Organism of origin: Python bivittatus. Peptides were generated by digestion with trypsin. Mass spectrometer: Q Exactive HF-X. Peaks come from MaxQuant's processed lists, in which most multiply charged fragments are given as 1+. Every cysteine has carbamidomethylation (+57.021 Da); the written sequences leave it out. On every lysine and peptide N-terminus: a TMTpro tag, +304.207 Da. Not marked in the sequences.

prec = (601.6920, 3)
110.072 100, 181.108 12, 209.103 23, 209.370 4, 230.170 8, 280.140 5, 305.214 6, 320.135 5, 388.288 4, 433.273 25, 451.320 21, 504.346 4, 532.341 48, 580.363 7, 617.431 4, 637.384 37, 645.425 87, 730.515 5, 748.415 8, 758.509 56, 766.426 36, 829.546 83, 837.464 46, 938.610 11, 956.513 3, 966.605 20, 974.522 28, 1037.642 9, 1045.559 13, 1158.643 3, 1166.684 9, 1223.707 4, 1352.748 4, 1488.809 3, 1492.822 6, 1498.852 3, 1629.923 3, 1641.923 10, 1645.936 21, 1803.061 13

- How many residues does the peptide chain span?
  Residues: 11.

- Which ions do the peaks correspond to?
  110.072: Imm-H; 181.108: int AH-CO; 209.103: int AH; 280.140: int AHA; 305.214: whole tag; 433.273: b1; 451.320: y1; 504.346: a2; 532.341: b2; 580.363: y2; 617.431: a3; 637.384: y3; 645.425: b3; 730.515: a4; 748.415: y4-H2O; 758.509: b4; 766.426: y4; 829.546: b5; 837.464: y5; 938.610: a6; 956.513: y6-H2O; 966.605: b6; 974.522: y6; 1037.642: b7; 1045.559: y7; 1158.643: y8; 1166.684: b8; 1223.707: b9; 1352.748: b10; 1803.061: precursor

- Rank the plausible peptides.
  QVLIAHAEGEK
ID confidence: confident
Other possibilities: none

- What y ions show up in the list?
  y1, y2, y3, y4, y5, y6, y7 and y8.

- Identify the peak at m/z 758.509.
  The annotation at m/z 758.509 is b4, which stands for the first 4 residues (QVLI), charge 1+.

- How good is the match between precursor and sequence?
  Against the calculated m/z of 601.6922, the error is -0.3 ppm.